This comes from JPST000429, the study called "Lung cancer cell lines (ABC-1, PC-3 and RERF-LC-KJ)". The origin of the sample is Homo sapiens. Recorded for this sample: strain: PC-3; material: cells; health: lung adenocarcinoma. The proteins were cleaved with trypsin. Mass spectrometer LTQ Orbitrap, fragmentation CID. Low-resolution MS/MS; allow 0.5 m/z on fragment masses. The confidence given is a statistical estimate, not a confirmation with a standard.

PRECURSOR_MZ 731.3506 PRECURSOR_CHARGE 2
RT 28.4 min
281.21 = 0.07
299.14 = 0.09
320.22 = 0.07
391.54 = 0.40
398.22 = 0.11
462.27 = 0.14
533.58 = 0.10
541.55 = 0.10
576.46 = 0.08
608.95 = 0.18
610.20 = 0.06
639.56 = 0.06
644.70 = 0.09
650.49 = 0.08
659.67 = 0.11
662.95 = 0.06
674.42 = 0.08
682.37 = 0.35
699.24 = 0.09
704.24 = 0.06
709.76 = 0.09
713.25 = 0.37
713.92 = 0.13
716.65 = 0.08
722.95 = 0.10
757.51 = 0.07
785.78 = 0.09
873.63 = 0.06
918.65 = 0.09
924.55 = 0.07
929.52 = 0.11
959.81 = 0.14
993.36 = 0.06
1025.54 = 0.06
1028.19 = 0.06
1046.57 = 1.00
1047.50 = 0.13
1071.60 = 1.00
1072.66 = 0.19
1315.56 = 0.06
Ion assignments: 299.14: b4-H2O | 391.54: y3 | 398.22: b5-H2O | 462.27: y4 | 533.58: y5 | 608.95: y12²⁺ | 650.49: y13-H2O²⁺ | 659.67: y13²⁺ or b8-H2O | 785.78: y7 | 929.52: b10 | 959.81: y9 | 1046.57: y10 | 1047.50: y10 iso1 | 1071.60: b12 | 1072.66: b12 iso1 | 1315.56: b14
Match: GSTAVSSSDHAAPFK (confident)
Mods: none | Chemical formula: C62H96N18O23 | Monoisotopic mass: 1460.6896 Da | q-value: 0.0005 | Measured neutral mass: 1460.687 Da | Order taken from the database: G1-T3, A4-V5, D9-H10, P13-F14